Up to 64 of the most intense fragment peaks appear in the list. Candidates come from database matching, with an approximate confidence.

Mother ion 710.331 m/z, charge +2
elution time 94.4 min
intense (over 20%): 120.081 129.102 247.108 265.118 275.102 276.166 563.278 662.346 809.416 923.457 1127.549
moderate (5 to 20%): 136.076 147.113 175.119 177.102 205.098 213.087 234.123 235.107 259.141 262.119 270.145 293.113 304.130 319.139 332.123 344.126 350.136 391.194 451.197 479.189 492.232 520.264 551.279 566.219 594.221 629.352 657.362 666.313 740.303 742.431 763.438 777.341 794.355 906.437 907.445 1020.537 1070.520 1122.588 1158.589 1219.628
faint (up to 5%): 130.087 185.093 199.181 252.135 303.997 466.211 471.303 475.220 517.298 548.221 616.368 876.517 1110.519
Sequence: EYGFNFVATDTR
Reliability: 99%
Molecular formula: C64H90N16O21; Monoisotopic mass: 1418.6466 Da; Bond coverage: 9 of 11; Protein match: Beta sliding clamp (dnaN, A0AAI8QI88); Protein positions: 162-173; Species: Helicobacter cinaedi
Interpreted peaks:
y1: 175.119
y2: 276.166
y3: 391.194
y5: 563.278
y6: 662.346
y7: 809.416
y8: 923.457
y9: 1070.520
y10: 1127.549
b2: 293.113
b3: 350.136
y2-NH3: 259.141
y4-NH3: 475.220
y8-NH3: 906.437
y10-NH3: 1110.519
b2-H2O: 275.102
b3-H2O: 332.123
b4-H2O: 479.189
b5-NH3: 594.221
b6-H2O: 740.303
a2: 265.118
int(GF-CO): 177.102
int(GF): 205.098
int(FN-CO): 234.123
int(FN): 262.119
int(GFN): 319.139
int(GFNF): 466.211
immonium F: 120.081
immonium Y: 136.076

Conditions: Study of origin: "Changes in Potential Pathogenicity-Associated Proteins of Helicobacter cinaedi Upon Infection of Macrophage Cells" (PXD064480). In terms of species, the sample is from Helicobacter cinaedi CCUG 18818 = ATCC BAA-847. Sample conditions: strain: ATCC BAA-847. The enzyme used for digestion was trypsin. The mass spectrometer was Q Exactive HF.